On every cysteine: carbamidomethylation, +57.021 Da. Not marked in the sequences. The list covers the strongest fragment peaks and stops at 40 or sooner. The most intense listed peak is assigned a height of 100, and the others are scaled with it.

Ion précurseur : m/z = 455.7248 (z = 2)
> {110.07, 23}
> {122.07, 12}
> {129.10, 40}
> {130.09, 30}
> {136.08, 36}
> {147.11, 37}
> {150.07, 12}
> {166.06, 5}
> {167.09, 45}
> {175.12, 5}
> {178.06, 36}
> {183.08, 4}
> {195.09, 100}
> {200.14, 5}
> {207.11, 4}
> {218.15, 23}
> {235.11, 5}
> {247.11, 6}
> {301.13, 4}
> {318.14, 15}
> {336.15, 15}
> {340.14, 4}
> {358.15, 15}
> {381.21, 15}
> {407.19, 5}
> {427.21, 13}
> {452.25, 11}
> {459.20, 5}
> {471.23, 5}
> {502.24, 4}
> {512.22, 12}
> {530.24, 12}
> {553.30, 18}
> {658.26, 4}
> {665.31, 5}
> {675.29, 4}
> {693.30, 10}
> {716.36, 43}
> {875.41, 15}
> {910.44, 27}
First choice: GHYTAYAK
Match confidence: 99%
Elemental formula: C42H59N11O12 | Calculated monoisotopic mass: 909.4345 Da | Precursor error: +0.6 ppm | Share of listed intensity explained: 85% | Backbone bonds with an ion: 7 of 7 | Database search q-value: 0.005
Assignments:
> {110.07, 23} immonium H
> {122.07, 12} ?
> {129.10, 40} y1-H2O
> {130.09, 30} y1-NH3
> {136.08, 36} immonium Y
> {147.11, 37} y1
> {150.07, 12} ?
> {166.06, 5} ?
> {167.09, 45} a2
> {175.12, 5} ?
> {178.06, 36} ?
> {183.08, 4} ?
> {195.09, 100} b2
> {200.14, 5} y2-H2O
> {207.11, 4} internal AY-CO
> {218.15, 23} y2
> {235.11, 5} internal AY
> {247.11, 6} ?
> {301.13, 4} internal HY
> {318.14, 15} internal YTA-H2O
> {336.15, 15} internal YTA
> {340.14, 4} b3-H2O
> {358.15, 15} b3
> {381.21, 15} y3
> {407.19, 5} internal TAYA
> {427.21, 13} y7++
> {452.25, 11} y4
> {459.20, 5} b4
> {471.23, 5} ?
> {502.24, 4} a5
> {512.22, 12} b5-H2O
> {530.24, 12} b5
> {553.30, 18} y5
> {658.26, 4} ?
> {665.31, 5} a6
> {675.29, 4} b6-H2O
> {693.30, 10} b6
> {716.36, 43} y6
> {875.41, 15} ?
> {910.44, 27} p

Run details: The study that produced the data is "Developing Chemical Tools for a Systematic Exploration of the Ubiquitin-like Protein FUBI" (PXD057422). The origin of the sample is Homo sapiens. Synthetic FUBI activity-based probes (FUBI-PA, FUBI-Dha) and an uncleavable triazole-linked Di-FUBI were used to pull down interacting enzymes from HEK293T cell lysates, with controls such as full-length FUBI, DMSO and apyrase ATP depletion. Protease for the digest: trypsin. Tandem mass spectra were obtained on Orbitrap Exploris 480. Multiply charged fragments may be listed at their singly charged m/z, since the data were charge-deconvoluted.